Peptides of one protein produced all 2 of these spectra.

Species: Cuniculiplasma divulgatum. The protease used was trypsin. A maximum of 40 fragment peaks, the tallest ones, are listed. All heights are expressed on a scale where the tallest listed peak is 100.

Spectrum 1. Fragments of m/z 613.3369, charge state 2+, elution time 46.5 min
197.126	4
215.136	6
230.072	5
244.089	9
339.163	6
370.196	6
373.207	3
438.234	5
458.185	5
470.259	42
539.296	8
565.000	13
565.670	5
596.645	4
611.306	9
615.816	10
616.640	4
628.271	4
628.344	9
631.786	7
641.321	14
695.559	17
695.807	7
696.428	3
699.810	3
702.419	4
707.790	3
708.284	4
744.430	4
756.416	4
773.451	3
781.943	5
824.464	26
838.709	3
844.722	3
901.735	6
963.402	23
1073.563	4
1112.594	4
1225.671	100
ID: ITEGEIIPPEK (0.99)
Assigned peaks:
  197.13 b2-H2O
  215.14 b2
  373.21 y3
  470.26 y4
  696.43 y6
  756.42 b7
  1112.59 y10
  1225.67 p

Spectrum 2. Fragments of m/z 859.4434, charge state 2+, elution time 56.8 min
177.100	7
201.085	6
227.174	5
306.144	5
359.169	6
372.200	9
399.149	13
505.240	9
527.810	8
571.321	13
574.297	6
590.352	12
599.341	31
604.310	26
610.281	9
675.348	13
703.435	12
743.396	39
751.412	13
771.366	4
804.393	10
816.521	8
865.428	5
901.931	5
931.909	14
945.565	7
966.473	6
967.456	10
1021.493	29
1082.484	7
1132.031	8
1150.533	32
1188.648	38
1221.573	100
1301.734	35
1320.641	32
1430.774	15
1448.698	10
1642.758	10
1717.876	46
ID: ESAEINEELLSDLKK (0.99)
Assigned peaks:
  399.15 b4-H2O
  590.35 y5
  703.44 y6
  751.41 y13^2
  816.52 y7
  945.57 y8
  1188.65 y10
  1301.73 y11
  1430.77 y12

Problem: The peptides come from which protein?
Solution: DUF3501 family protein (CPM_0889, A0A1N5UC08).

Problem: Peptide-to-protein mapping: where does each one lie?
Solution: ITEGEIIPPEK (4-14), ESAEINEELLSDLKK (172-186).

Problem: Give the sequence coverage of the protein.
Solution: Residue count: 26 covered of 188 total (14%).